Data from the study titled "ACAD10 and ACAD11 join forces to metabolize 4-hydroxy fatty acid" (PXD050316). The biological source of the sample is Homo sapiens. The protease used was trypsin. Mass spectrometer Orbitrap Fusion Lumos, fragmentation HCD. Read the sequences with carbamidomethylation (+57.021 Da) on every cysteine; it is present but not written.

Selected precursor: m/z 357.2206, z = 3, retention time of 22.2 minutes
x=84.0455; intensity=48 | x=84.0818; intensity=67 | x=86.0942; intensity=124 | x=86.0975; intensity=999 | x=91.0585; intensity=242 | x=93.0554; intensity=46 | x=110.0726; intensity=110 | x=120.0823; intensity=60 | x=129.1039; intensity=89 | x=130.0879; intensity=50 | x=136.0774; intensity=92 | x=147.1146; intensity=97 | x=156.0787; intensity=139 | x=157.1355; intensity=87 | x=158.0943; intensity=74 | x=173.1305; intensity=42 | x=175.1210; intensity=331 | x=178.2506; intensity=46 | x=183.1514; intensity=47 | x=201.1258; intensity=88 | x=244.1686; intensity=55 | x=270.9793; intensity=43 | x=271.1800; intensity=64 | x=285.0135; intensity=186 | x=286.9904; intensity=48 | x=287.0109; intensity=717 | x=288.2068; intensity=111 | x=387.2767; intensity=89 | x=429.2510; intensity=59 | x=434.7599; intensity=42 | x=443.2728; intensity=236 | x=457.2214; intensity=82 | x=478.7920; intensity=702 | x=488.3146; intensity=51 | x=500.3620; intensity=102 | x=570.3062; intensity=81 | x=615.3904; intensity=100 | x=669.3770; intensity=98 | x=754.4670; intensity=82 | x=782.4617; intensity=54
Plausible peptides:
* LANRDLVLR (high, 99%)
PTMs: none | Formula: C46H84N16O13 | Share of listed intensity explained: 55% | Backbone bonds with an ion: 7 of 8 | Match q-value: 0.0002 | From protein: Acyl-CoA dehydrogenase family member 10 (ACAD10, Q6JQN1) | Position in protein: 304-312 | Taxon: Homo sapiens | Precursor neutral mass: 1068.640 Da
Ions assigned:
x=84.0455; intensity=48; ann=unknown | x=84.0818; intensity=67; ann=unknown | x=86.0942; intensity=124; ann=unknown | x=86.0975; intensity=999; ann=L/I immonium | x=91.0585; intensity=242; ann=unknown | x=93.0554; intensity=46; ann=unknown | x=110.0726; intensity=110; ann=unknown | x=120.0823; intensity=60; ann=unknown | x=129.1039; intensity=89; ann=unknown | x=130.0879; intensity=50; ann=unknown | x=136.0774; intensity=92; ann=unknown | x=147.1146; intensity=97; ann=unknown | x=156.0787; intensity=139; ann=unknown | x=157.1355; intensity=87; ann=a2 | x=158.0943; intensity=74; ann=y1-NH3 | x=173.1305; intensity=42; ann=unknown | x=175.1210; intensity=331; ann=y1 | x=178.2506; intensity=46; ann=unknown | x=183.1514; intensity=47; ann=unknown | x=201.1258; intensity=88; ann=unknown | x=244.1686; intensity=55; ann=unknown | x=270.9793; intensity=43; ann=unknown | x=271.1800; intensity=64; ann=a3 | x=285.0135; intensity=186; ann=unknown | x=286.9904; intensity=48; ann=unknown | x=287.0109; intensity=717; ann=unknown | x=288.2068; intensity=111; ann=y2 | x=387.2767; intensity=89; ann=y3 | x=429.2510; intensity=59; ann=unknown | x=434.7599; intensity=42; ann=y7-NH3++ | x=443.2728; intensity=236; ann=y7++ | x=457.2214; intensity=82; ann=int. ANRD | x=478.7920; intensity=702; ann=y8++ | x=488.3146; intensity=51; ann=unknown | x=500.3620; intensity=102; ann=y4 | x=570.3062; intensity=81; ann=b5 | x=615.3904; intensity=100; ann=y5 | x=669.3770; intensity=98; ann=unknown | x=754.4670; intensity=82; ann=y6-NH3 | x=782.4617; intensity=54; ann=b7